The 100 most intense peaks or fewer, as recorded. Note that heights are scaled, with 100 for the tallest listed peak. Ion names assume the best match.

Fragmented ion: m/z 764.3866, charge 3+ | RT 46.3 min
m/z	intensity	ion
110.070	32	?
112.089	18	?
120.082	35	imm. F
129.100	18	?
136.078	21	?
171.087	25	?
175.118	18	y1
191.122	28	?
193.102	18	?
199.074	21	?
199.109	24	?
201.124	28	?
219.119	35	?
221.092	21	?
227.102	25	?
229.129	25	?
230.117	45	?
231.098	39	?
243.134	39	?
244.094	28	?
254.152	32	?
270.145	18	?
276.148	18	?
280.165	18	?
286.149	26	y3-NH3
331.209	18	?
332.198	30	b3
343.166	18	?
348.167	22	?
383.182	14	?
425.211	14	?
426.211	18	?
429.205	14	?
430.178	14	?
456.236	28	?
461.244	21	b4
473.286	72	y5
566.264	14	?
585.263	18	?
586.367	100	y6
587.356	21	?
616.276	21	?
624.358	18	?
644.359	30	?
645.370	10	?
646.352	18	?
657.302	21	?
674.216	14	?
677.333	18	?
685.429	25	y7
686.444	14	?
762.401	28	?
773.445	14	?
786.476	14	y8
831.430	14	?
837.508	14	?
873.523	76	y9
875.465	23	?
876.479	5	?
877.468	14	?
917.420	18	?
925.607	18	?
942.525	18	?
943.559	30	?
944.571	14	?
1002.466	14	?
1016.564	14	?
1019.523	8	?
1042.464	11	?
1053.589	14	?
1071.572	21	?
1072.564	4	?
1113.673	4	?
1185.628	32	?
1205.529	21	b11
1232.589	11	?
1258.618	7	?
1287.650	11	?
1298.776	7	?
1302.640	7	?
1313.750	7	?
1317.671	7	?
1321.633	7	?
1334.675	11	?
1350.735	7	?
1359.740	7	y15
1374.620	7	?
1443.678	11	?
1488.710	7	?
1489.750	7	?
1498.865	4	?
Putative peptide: AFLEVNEEGSEAAASTVIGIAGR, probability 90%
Modified residues: none; Monoisotopic mass: 2290.1441 Da; Error: -2.7 ppm; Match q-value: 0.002; Source protein: Antithrombin-III (SERPINC1, G1SIK0); Residues: 404-426; Observed mass: 2290.138 Da

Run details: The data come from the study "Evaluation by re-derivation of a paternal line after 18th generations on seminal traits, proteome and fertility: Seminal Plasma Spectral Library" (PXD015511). Sample from Oryctolagus cuniculus. The study asks whether 18 generations of selection for daily weight gain in a paternal rabbit line changed semen traits, the seminal plasma and sperm proteome, and fertility, by comparing two groups re-derived from vitrified embryos. These runs form a spectral library: a pool of seminal plasma from both groups, split into gel slices and run in data-dependent mode to support later SWATH quantification. Recorded for this sample: strain: paternal line R; material: seminal plasma; extract: 1D SDS-PAGE gel slices, in-gel trypsin digest. Cleaved with trypsin. Acquisition was done on TripleTOF 5600.